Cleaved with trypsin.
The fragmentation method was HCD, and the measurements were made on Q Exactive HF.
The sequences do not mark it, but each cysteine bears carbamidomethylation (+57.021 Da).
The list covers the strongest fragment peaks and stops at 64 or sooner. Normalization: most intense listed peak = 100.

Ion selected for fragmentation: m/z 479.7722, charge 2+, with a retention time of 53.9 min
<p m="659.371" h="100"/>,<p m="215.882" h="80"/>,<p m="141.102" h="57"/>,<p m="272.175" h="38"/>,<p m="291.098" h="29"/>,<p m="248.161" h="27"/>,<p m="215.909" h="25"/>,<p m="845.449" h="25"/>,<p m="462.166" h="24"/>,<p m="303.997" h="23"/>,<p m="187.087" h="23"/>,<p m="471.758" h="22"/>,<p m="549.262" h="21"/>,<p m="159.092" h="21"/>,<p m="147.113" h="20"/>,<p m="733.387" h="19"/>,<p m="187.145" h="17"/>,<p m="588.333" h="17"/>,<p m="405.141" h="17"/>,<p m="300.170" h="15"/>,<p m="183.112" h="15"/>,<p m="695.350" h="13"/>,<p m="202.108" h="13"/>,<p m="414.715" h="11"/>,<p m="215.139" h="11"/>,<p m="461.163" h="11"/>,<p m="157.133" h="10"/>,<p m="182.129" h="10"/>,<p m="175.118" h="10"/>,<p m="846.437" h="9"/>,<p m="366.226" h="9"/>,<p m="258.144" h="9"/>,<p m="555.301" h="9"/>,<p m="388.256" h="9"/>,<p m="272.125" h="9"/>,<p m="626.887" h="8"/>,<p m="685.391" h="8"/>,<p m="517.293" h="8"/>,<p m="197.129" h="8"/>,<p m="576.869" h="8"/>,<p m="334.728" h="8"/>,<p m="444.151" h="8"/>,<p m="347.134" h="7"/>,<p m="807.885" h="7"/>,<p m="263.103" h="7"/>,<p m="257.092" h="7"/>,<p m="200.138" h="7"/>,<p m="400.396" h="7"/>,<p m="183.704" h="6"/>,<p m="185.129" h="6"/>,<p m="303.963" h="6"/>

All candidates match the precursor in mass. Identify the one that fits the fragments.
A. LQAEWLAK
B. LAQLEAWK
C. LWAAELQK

Answer: C

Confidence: confident, 99%
Peak identities: y1 147.11; y3 388.26; y4 517.29; y5 588.33; y6 659.37; y7 845.45; b2 300.17; y2-NH3 258.14; y7-NH3(2+) 414.72; a2 272.18; internal-AAE 272.13; imm(W) 159.09